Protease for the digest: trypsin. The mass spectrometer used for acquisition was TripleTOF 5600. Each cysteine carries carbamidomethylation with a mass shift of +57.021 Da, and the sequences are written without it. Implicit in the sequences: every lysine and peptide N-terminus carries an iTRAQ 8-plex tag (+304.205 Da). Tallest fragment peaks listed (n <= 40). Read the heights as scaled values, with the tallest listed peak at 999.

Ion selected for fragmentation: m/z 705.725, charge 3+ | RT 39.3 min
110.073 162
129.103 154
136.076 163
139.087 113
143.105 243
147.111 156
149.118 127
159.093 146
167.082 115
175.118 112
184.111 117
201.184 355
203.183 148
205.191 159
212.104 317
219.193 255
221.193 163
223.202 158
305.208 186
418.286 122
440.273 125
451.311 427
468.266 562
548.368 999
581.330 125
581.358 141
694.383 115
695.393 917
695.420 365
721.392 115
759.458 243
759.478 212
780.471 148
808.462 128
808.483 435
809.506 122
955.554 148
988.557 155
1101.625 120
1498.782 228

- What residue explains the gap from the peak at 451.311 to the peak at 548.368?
  Difference 97.057, in line with proline (P) (residue mass 97.053).

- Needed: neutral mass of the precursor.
  From (m/z − 1.00728) × 3 we get 2114.153 Da.

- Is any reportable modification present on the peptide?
  Nope.

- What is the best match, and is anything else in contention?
  YLNIFGESQPNPK
P(correct): 99%

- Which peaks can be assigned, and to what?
  451.311 y1, 548.368 y2, 759.458 y4, 468.266 b1, 581.358 b2, 695.393 b3, 808.483 b4, 955.554 b5, 440.273 a1, 136.076 immonium Y

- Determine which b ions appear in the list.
  b1, b2, b3, b4 and b5.

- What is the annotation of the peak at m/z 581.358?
  The peak at m/z 581.358 comes from b2, that is, the first 2 residues (YL), charge 1+.

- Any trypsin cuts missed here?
  None.